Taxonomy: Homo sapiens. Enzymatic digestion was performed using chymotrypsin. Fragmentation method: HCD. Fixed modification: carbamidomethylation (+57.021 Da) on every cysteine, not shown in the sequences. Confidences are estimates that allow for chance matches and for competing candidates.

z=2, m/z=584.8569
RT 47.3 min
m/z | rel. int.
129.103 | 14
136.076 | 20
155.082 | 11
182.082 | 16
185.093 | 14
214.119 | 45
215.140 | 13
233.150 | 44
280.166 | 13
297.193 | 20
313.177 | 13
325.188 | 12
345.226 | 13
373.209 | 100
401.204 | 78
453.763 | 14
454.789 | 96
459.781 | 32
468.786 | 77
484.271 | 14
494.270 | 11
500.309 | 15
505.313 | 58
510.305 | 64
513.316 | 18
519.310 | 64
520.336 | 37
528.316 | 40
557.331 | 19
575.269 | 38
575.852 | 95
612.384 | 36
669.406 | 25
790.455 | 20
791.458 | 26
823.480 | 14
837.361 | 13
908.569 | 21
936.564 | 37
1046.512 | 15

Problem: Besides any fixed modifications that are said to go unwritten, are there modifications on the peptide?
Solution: None.

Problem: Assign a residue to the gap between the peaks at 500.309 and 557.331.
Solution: Subtraction gives 57.022, which matches the residue mass of glycine (G) (57.021).

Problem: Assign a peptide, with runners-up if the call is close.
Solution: ERVKVGPGLTL
Assignment confidence: 99%
Other contenders: none found

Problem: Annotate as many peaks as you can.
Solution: 155.082 [int GP], 215.140 [y2-H2O], 233.150 [y2], 325.188 [int GPGL], 459.781 [b9-H2O^2+], 468.786 [b9^2+], 500.309 [y5], 510.305 [b10-H2O^2+], 513.316 [b4], 519.310 [b10^2+], 520.336 [y10^2+], 557.331 [y6], 575.852 [precursor-H2O^2+], 612.384 [b5], 669.406 [b6], 823.480 [b8], 908.569 [a9], 936.564 [b9]

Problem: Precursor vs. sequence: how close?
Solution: theoretical_mz=584.8561; error=+1.4 ppm.

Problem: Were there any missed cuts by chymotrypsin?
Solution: Number missed: 1, directly after L9.